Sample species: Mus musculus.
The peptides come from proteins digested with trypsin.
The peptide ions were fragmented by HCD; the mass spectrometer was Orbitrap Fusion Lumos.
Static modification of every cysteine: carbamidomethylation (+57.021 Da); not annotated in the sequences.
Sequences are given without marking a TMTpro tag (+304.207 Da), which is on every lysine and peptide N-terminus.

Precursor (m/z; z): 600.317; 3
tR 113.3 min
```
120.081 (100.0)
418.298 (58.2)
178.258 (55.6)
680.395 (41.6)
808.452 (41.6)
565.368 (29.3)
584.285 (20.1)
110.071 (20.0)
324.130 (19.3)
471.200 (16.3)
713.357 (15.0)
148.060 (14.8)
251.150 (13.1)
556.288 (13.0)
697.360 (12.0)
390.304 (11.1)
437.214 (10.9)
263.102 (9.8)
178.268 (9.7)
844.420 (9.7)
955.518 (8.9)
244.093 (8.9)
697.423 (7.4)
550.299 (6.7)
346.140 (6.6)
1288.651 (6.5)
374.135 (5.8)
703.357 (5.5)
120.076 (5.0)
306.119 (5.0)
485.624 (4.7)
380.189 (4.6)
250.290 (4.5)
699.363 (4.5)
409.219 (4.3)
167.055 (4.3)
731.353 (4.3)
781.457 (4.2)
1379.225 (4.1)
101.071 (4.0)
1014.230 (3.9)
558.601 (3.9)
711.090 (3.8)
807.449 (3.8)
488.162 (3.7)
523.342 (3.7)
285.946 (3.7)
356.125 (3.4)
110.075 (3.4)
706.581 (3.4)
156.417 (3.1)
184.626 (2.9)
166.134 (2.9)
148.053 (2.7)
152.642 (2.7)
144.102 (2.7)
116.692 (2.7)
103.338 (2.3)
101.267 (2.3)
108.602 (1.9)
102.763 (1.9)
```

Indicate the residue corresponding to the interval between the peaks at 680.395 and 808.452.
Here the gap is 128.057, a match for glutamine (Q) with its residue mass of 128.059.

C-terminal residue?
Glutamate (E).

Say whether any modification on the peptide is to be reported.
No.

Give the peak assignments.
101.07 Imm-Q
110.07 Imm-H
120.08 Imm-F
148.06 y1+
244.09 int(DQ)
251.15 int(HL)
263.10 int(FD)
306.12 int(GEH-H2O)
324.13 int(GEH)
380.19 int(EHL)
390.30 a1+
418.30 b1+
437.21 int(GEHL)
471.20 int(FGEH)
565.37 b2+
680.40 b3+
713.36 b9++
808.45 b4+
844.42 y7+
955.52 b5+
1288.65 b8+

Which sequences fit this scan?
LFDQFFGEHLLE (near certain, 99%)

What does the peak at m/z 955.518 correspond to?
m/z 955.518 corresponds to b5+, i.e. the first 5 residues (LFDQF), charge 1+.